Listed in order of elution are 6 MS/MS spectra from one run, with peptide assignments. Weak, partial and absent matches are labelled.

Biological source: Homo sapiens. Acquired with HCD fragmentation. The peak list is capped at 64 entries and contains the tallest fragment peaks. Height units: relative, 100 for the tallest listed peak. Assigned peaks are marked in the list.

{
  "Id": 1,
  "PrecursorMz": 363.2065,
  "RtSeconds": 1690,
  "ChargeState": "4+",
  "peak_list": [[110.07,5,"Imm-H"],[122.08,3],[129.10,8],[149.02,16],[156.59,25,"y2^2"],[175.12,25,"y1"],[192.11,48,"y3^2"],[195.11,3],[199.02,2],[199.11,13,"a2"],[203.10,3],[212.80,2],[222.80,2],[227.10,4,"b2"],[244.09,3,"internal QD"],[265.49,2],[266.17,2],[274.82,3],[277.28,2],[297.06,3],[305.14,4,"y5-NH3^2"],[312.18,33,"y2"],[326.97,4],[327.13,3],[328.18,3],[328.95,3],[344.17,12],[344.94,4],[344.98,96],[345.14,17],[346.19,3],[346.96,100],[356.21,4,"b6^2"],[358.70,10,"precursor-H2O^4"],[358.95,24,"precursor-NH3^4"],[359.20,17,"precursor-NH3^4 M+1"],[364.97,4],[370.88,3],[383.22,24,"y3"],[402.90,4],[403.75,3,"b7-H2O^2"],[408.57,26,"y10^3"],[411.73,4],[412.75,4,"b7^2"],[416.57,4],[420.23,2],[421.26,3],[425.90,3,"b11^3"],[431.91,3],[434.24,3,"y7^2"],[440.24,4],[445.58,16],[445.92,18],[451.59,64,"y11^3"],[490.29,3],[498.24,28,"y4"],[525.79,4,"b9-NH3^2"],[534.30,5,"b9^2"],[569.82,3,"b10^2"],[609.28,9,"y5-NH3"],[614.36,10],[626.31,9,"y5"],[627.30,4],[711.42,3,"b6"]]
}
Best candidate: PETRVKIQDAHR
Reliability: 99%

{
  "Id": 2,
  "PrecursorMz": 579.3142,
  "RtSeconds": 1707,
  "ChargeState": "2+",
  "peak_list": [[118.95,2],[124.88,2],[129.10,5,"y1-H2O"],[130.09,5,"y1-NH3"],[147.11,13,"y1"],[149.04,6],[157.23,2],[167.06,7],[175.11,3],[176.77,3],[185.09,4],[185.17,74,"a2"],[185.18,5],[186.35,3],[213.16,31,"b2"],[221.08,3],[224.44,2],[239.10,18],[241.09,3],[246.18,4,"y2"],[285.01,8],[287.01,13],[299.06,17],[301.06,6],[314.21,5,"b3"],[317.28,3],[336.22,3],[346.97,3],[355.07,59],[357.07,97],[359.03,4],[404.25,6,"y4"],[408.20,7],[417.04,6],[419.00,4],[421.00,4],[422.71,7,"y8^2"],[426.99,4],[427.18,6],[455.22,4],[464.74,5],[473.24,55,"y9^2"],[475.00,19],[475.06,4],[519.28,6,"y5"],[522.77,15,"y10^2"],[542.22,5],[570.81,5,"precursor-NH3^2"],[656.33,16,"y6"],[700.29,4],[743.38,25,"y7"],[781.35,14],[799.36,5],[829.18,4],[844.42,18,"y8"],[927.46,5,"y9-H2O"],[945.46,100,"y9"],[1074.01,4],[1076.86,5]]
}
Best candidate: LVTTSHDASVK
Reliability: 99%

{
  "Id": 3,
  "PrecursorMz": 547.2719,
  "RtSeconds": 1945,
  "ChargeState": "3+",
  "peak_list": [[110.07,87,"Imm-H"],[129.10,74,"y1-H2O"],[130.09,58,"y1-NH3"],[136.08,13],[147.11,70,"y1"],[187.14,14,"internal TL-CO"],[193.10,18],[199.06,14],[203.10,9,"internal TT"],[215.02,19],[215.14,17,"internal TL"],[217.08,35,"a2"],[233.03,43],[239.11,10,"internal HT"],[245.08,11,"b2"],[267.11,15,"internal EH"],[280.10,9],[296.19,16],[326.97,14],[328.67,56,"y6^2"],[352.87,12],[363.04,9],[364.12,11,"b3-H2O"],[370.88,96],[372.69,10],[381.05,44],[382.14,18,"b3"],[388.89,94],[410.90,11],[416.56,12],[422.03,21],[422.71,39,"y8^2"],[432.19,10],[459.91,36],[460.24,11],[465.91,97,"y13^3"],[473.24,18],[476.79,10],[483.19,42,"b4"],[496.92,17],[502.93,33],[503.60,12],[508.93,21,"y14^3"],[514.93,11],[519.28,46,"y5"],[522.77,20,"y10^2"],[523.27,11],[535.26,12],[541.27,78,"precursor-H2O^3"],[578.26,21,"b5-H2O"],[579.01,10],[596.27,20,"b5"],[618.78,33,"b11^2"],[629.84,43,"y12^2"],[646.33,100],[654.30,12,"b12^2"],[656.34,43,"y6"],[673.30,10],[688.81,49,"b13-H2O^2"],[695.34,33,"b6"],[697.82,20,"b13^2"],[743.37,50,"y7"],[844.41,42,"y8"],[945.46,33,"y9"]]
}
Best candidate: DEHTLVTTSHDASVK
Reliability: 99%

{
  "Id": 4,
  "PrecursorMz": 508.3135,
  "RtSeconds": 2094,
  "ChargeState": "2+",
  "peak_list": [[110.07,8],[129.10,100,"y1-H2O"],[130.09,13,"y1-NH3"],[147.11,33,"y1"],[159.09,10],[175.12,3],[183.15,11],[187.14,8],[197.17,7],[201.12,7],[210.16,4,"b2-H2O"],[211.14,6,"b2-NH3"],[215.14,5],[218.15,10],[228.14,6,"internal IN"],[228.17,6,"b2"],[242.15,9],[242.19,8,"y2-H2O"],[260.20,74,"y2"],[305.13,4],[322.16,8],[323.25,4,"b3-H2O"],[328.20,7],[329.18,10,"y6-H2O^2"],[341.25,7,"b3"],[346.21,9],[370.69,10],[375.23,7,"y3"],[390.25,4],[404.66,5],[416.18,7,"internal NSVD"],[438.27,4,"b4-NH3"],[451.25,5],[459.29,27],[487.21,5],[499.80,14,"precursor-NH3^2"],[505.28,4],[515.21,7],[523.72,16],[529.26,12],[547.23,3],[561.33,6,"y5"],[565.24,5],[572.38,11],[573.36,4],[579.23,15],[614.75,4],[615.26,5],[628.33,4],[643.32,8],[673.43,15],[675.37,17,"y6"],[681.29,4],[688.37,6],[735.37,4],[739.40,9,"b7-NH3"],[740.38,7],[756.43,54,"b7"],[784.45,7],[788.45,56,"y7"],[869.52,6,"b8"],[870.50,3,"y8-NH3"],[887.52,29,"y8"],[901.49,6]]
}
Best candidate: KVINSVDIK
Reliability: 99%

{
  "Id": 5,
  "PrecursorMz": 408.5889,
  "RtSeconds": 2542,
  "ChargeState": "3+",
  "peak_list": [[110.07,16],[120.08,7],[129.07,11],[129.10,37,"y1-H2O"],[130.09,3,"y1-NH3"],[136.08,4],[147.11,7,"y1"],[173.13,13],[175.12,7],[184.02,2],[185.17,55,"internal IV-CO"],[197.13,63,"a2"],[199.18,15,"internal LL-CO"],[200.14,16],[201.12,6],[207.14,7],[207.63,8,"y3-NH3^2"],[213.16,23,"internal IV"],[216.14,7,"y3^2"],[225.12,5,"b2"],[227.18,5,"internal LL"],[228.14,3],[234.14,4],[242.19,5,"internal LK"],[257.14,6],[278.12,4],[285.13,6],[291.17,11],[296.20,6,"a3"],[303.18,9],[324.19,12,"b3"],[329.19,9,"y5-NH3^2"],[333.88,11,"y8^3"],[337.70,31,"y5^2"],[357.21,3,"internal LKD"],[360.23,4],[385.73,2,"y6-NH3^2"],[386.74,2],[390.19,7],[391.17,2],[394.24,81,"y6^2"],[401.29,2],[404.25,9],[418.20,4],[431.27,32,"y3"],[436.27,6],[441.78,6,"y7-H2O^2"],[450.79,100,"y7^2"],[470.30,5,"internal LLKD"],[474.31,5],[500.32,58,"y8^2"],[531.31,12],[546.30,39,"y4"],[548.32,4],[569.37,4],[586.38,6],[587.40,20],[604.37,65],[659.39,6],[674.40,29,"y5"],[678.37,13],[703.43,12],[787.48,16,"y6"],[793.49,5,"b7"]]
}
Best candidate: (-17.03)-QIVLLKDQRK
Reliability: 99%

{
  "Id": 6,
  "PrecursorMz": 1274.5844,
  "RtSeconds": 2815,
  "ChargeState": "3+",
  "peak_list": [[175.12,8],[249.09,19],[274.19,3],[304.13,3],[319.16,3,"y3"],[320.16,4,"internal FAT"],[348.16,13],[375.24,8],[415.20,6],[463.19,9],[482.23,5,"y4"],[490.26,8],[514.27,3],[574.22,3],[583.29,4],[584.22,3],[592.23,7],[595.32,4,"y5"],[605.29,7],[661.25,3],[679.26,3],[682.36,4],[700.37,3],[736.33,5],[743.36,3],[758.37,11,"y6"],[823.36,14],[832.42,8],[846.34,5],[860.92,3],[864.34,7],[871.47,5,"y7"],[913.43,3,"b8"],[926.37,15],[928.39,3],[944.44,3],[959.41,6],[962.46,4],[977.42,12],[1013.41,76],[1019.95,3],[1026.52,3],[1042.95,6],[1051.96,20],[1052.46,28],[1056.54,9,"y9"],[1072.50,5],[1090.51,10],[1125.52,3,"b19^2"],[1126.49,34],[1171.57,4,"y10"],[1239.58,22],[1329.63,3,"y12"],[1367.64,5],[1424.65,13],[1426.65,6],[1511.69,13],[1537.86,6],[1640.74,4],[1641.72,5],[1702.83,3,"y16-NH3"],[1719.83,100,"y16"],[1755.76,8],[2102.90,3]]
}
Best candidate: GDHSRFVNC(+57.02)VRFSPDGN(+0.98)RFATASADGQIYIYDGK
Reliability: 70%
Alternative assignments: GDHSRFVNC(+57.02)VRFSPDGNRFATASADGQIYIYDGK via the M+1 peak (15%); GDHSRFVN(+0.98)C(+57.02)VRFSPDGNRFATASADGQIYIYDGK (10%)